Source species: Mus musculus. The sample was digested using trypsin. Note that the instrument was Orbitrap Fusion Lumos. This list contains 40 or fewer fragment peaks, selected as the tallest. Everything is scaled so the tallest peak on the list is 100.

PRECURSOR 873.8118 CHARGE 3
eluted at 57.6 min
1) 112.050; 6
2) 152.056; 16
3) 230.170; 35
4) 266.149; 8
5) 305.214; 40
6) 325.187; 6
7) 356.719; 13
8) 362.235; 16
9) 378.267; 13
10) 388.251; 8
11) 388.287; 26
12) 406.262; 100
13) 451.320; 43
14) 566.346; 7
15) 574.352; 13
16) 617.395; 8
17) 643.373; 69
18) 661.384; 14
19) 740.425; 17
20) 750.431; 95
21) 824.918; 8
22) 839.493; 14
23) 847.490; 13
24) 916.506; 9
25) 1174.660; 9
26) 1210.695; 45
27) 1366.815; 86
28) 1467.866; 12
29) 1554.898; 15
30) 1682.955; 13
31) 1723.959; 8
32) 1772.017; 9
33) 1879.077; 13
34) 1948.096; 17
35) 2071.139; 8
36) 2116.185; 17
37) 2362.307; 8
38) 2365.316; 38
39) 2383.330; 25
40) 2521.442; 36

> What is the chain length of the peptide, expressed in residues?
16 residues in total.

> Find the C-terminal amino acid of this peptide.
Residue: lysine (K).

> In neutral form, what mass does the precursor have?
Using (m/z − 1.00728) × 3, the mass is 2618.414 Da.

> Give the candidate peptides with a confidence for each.
[TMTpro]-TPAS[Phospho]PVQSTPSK[TMTpro]PSDK[TMTpro] 95%

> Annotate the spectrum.
406.262: b1, 750.431: y4, 1366.815: y7, 643.373: b4-H3PO4, 451.320: y1, 305.214: tag ion, 740.425: b5-H3PO4, 1948.096: y13-H3PO4, 2116.185: y15-H3PO4, 1554.898: y9, 839.493: b6-H3PO4, 574.352: b3, 1682.955: y10, 1879.077: y12, 378.267: a1, 1467.866: y8, 1772.017: b12-H3PO4, 916.506: internal PSK[TMTpro]PSD, 617.395: internal PSK[TMTpro], 2071.139: b15-H3PO4, 566.346: y2, 325.187: internal PVQ

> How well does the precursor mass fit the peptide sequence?
The theoretical m/z is 873.8119, which gives an error of -0.1 ppm.

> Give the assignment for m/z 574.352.
m/z: 574.352 | Ion: b3 | Description: the first 3 residues (TPA), charge 1+

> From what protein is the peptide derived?
Calpastatin (Cast, P51125), residues 216 to 231.

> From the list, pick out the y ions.
y1, y2, y4, y7, y8, y9, y10 and y12.